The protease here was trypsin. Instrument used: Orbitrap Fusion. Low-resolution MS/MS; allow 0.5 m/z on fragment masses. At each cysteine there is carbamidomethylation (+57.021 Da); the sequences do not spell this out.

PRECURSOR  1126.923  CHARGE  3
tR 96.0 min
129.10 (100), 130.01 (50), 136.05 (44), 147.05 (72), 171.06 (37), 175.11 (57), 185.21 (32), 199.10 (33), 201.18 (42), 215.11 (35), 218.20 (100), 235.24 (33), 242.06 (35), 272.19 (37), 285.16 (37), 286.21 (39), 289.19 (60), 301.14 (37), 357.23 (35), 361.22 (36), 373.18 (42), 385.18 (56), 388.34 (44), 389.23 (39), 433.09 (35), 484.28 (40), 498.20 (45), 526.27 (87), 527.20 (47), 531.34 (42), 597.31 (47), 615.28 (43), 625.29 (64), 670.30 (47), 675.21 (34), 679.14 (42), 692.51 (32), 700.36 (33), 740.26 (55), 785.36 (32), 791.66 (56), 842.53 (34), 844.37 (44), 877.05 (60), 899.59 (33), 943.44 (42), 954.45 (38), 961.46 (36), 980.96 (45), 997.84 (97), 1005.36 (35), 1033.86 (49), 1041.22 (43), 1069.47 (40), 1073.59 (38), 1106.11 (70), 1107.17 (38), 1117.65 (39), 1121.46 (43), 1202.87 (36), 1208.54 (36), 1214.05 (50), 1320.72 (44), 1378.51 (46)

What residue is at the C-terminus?
Lysine, symbol K.

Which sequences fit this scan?
IGAFHVDTLSSLDGVDGLVVADERPDAVAAVAAK
Match confidence: high
Close rivals: none

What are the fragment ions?
129.10: y1-H2O; 218.20: y2; 526.27: b5; 147.05: y1; 625.29: b6; 289.19: y3; 740.26: b7; 388.34: y4; 679.14: b13 2+; 1069.47: y22 2+; 954.45: b9; 171.06: b2; 242.06: b3; 675.21: y21 3+; 700.36: y8; 899.59: b18 2+

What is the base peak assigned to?
The peak at m/z 129.10 belongs to y1-H2O, i.e. the last residue (K), charge 1+ after loss of water.